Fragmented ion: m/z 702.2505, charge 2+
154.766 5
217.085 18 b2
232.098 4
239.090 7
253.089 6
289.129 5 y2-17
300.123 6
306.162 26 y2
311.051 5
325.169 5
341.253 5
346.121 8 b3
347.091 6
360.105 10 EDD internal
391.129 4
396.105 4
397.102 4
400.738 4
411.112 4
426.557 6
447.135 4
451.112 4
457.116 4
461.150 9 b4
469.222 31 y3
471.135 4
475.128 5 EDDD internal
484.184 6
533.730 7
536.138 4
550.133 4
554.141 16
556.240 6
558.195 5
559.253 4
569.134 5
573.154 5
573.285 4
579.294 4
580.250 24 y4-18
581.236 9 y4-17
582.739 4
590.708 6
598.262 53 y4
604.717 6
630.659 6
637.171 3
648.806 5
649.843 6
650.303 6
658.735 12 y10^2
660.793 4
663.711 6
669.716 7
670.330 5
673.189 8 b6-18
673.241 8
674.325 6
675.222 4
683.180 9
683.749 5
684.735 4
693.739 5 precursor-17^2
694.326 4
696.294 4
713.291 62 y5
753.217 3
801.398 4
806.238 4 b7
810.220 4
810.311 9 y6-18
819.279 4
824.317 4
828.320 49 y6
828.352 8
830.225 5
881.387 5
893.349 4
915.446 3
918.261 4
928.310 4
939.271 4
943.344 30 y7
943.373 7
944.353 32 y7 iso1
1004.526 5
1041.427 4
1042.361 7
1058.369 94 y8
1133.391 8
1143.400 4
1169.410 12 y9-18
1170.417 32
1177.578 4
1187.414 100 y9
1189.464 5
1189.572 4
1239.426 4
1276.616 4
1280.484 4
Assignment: SEEDDDDEYMR
Confidence: very high, 99%
Calculated mass: 1402.4831 Da | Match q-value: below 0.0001

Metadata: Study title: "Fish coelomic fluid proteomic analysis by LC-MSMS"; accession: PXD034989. The enzyme used for digestion was trypsin. Data acquired on timsTOF Pro.